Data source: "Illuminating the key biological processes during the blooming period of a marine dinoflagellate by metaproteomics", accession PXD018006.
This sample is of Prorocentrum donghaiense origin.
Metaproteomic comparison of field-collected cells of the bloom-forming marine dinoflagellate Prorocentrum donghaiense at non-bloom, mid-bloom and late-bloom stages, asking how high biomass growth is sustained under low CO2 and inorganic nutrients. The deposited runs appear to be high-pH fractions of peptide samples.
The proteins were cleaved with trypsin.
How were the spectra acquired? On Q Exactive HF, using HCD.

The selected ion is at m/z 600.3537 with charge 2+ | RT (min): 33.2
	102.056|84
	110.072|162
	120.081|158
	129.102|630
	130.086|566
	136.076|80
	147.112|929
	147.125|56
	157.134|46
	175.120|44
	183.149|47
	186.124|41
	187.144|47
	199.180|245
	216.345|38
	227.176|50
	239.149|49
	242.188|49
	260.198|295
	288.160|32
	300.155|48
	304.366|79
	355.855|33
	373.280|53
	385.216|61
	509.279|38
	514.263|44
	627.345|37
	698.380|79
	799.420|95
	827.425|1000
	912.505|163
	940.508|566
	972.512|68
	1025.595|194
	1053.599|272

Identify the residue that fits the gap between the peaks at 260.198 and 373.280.
The match is leucine or isoleucine (L/I): gap 113.082, residue mass 113.084.

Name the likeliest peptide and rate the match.
VREELAELLK 99%

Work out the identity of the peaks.
y1 (147.112), y2 (260.198), y3 (373.280), b3 (385.216), b4 (514.263), b5 (627.345), b6 (698.380), b7 (827.425), b8 (940.508), b9 (1053.599), y1-H2O (129.102), y1-NH3 (130.086), y2-H2O (242.188), b2-NH3 (239.149), a9 (1025.595), int(LL-CO) (199.180), int(LL) (227.176), immonium E (102.056)

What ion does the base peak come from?
The peak at m/z 827.425 is b7: the first 7 residues (VREELAE), charge 1+.

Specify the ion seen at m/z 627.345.
Peak at m/z 627.345, assigned b5: the first 5 residues (VREEL), charge 1+.